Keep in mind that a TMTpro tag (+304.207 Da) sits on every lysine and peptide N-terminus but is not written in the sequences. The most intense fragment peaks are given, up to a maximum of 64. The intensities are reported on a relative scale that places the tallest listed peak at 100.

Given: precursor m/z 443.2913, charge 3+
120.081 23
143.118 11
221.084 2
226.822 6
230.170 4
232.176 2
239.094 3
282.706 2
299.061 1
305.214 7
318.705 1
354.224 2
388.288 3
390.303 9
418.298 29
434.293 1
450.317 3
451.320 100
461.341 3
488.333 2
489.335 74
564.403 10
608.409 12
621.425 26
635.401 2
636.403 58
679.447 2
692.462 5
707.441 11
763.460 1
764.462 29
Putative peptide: LAFAGLK
Est. probability: 80%
Could also be: LAFAGIK (20%)
I/L variants: identical fragment masses.
Peaks accounted for (first sequence): F immonium 120.081, y2++ 282.706, whole tag 305.214, a1 390.303, b1 418.298, y1-NH3 434.293, y1 451.320, a2 461.341, b2 489.335, y2 564.403, a3 608.409, y3 621.425, b3 636.403, a4 679.447, y4 692.462, b4 707.441, b5 764.462

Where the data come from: enzyme=trypsin. Acquired on Orbitrap Fusion Lumos.